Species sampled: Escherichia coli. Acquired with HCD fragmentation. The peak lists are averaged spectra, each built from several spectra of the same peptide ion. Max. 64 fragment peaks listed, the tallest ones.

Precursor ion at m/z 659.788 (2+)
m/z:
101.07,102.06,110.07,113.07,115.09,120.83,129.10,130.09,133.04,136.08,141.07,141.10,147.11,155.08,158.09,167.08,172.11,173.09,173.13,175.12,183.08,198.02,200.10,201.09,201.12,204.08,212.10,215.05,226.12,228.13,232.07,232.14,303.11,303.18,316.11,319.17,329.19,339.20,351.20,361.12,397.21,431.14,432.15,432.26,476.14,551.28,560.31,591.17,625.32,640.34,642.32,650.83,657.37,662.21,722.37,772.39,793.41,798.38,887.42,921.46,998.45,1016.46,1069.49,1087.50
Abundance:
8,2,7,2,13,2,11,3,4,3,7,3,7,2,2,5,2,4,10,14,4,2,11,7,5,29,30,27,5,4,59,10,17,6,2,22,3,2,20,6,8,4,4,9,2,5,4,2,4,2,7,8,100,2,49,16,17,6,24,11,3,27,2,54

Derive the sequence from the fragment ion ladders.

The precursor at m/z 659.788 with charge 2+ has a neutral mass of 1317.561 Da.

Take water plus a proton (19.018) as the start and read the y series from the C-terminus:
y1 175.12: +156.10 = R
y2 232.14: +57.02 = G
y3 319.17: +87.03 = S
y4 432.26: +113.09 = L/I
y5 560.31: +128.05 = Q
y6 657.37: +97.06 = P
y7 772.39: +115.02 = D
y8 887.42: +115.03 = D
y9 1016.46: +129.04 = E
y10 1087.50: +71.04 = A
From the last y ion to the whole peptide (MH+): 231.07 = a mass that would fit C + Q

We read the b series from the N-terminus, starting from a proton (1.007):
b2 232.07: +231.06 = a mass that would fit C + Q
b3 303.11: +71.04 = A
b4 432.15: +129.04 = E
b6 662.21: +230.06 = perhaps D + D

The steps fix [231.06 Da]AEDDPQLSGR, where a mass stands for residues that they leave open. L = Leu or Ile.

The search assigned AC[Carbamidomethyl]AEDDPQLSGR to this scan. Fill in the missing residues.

AC[Carbamidomethyl] accounts for the 231.06 gap (calc. 231.068).
Calculated mass 1317.562 Da; observed 1317.561 Da.

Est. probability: 0.99
Peak labels:
y6: 657.37
b2: 232.07
y10: 1087.50
a2: 204.08
y9: 1016.46
y8: 887.42
y3: 319.17
b3: 303.11
y7: 772.39
y1: 175.12
y2: 232.14
internal LS-CO: 173.13
y4: 432.26
immonium Q: 101.07
internal AE: 201.09
internal C[Carbamidomethyl]AE: 361.12
internal PQ: 226.12
internal LS: 201.12
internal AE-H2O: 183.08
immonium C(cam): 133.04
internal AE-CO: 173.09
internal AEDD: 431.14
b4: 432.15
y5: 560.31
y9-H2O: 998.45
y6(2+): 329.19
y1-NH3: 158.09
internal C[Carbamidomethyl]AED: 476.14
internal PQL: 339.20
y6-NH3: 640.34
b6: 662.21
y10-H2O: 1069.49
internal AED: 316.11
immonium E: 102.06